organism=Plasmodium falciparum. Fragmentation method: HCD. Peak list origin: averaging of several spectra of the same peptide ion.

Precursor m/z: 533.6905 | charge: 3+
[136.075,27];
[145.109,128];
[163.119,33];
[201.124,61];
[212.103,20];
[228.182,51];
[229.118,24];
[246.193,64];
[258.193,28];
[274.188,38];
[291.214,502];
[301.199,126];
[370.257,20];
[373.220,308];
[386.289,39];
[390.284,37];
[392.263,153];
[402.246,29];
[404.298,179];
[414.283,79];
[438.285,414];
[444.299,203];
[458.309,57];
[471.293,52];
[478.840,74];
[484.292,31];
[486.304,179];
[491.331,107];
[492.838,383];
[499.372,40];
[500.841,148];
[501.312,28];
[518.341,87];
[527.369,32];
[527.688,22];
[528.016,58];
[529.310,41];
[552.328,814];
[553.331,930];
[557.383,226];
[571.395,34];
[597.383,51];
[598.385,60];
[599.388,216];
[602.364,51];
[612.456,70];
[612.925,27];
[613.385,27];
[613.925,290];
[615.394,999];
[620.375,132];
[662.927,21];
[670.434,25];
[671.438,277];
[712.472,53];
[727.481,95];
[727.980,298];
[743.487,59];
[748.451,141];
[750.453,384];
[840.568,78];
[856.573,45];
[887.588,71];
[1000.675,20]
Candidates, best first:
- [iTRAQ4plex]-IDILIK[iTRAQ4plex]PNLK[iTRAQ4plex], 99%
Marked peaks: 291.214: y1+; 404.298: y2+; 518.341: y3+; 615.394: y4+; 887.588: y5+; 444.299: y5++; 1000.675: y6+; 500.841: y6++; 557.383: y7++; 613.925: y8++; 671.438: y9++; 258.193: b1+; 373.220: b2+; 486.304: b3+; 599.388: b4+; 712.472: b5+; 492.838: b6++; 598.385: b8++; 274.188: y1-NH3+; 386.289: y2-H2O+; 501.312: y3-NH3+; 597.383: y4-H2O+; 662.927: y9-NH3++; 458.309: a3+; 571.395: a4+; 527.688: prec-H2O+++; 528.016: prec-NH3+++; 201.124: DI-CO internal; 212.103: PN internal; 229.118: DI internal; 370.257: K[iTRAQ4plex]P internal; 484.292: K[iTRAQ4plex]PN internal; 499.372: LIK[iTRAQ4plex] internal; 612.456: ILIK[iTRAQ4plex] internal; 145.109: tag ion